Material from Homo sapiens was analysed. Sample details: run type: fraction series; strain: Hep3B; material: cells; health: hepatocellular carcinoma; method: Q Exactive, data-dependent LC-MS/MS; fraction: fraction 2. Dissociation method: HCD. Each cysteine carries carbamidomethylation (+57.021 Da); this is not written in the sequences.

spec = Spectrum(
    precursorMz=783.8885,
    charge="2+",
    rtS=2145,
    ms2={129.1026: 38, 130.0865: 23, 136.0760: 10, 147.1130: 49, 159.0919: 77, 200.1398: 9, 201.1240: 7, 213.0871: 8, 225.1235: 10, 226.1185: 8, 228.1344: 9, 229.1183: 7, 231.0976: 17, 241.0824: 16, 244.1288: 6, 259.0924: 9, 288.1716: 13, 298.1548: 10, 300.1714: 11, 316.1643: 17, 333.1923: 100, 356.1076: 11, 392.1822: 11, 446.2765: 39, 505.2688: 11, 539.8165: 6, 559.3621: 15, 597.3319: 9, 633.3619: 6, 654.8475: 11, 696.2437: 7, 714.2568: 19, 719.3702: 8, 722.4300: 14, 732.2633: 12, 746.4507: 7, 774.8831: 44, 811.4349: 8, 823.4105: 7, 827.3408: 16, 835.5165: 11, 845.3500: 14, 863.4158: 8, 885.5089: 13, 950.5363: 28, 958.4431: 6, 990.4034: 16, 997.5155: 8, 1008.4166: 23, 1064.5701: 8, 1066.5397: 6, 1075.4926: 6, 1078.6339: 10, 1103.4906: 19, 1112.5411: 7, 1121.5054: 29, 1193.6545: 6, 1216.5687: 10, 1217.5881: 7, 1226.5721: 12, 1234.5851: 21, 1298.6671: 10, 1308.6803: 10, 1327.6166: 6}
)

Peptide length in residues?
Peptide length = 12 residues.

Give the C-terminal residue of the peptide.
It is lysine (K).

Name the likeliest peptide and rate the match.
EEDDKDLYILWK, firm

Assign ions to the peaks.
m/z 147.1130: y1
m/z 333.1923: y2
m/z 446.2765: y3
m/z 559.3621: y4
m/z 722.4300: y5
m/z 835.5165: y6
m/z 950.5363: y7
m/z 1078.6339: y8
m/z 539.8165: y8^2
m/z 1193.6545: y9
m/z 597.3319: y9^2
m/z 1308.6803: y10
m/z 654.8475: y10^2
m/z 719.3702: y11^2
m/z 259.0924: b2
m/z 732.2633: b6
m/z 845.3500: b7
m/z 1008.4166: b8
m/z 1121.5054: b9
m/z 1234.5851: b10
m/z 129.1026: y1-H2O
m/z 130.0865: y1-NH3
m/z 316.1643: y2-NH3
m/z 241.0824: b2-H2O
m/z 356.1076: b3-H2O
m/z 714.2568: b6-H2O
m/z 827.3408: b7-H2O
m/z 990.4034: b8-H2O
m/z 1103.4906: b9-H2O
m/z 1216.5687: b10-H2O
m/z 231.0976: a2
m/z 774.8831: precursor-H2O^2
m/z 201.1240: int. DL-CO
m/z 229.1183: int. DL
m/z 244.1288: int. DK
m/z 300.1714: int. LW
m/z 392.1822: int. DLY
m/z 505.2688: int. DLYI
m/z 136.0760: imm Y
m/z 159.0919: imm W

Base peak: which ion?
It is y2 at m/z 333.1923: the last 2 residues (WK), charge 1+.

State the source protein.
Dipeptidyl peptidase 3 (DPP3, Q9NY33), residues 428 to 439.

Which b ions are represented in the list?
b2, b6, b7, b8, b9 and b10.